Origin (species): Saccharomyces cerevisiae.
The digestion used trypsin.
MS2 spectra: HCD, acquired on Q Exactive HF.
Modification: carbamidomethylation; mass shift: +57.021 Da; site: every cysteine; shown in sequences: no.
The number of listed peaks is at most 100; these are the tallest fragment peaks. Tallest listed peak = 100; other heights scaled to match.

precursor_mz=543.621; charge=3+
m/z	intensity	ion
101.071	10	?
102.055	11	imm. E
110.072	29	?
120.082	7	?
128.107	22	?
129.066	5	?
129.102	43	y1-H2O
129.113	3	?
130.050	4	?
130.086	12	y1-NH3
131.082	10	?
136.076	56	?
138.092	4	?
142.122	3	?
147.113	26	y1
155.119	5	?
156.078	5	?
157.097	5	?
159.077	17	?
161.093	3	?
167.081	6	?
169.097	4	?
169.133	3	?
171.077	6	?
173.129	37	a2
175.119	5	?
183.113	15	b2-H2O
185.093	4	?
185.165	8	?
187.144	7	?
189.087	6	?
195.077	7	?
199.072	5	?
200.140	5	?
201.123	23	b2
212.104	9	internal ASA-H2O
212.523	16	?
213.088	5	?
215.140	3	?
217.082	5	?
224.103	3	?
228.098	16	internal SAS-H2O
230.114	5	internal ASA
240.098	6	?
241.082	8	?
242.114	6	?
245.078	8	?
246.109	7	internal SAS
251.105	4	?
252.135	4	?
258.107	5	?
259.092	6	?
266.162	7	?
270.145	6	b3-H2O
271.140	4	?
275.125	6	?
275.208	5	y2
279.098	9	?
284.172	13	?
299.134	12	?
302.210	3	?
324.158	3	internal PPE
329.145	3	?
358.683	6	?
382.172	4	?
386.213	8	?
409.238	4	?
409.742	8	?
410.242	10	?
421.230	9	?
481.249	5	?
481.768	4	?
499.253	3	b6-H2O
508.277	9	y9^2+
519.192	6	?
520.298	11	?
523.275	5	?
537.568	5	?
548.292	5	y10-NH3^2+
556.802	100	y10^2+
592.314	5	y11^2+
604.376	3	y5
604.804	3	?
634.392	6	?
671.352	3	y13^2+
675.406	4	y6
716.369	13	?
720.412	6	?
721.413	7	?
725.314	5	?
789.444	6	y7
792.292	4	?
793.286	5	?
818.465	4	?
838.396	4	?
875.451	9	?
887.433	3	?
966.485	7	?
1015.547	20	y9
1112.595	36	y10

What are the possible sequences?
VTSASAPPENASELKK
Confidence: very high
Alternatives: none close

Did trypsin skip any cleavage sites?
1; cleavage was missed after K15.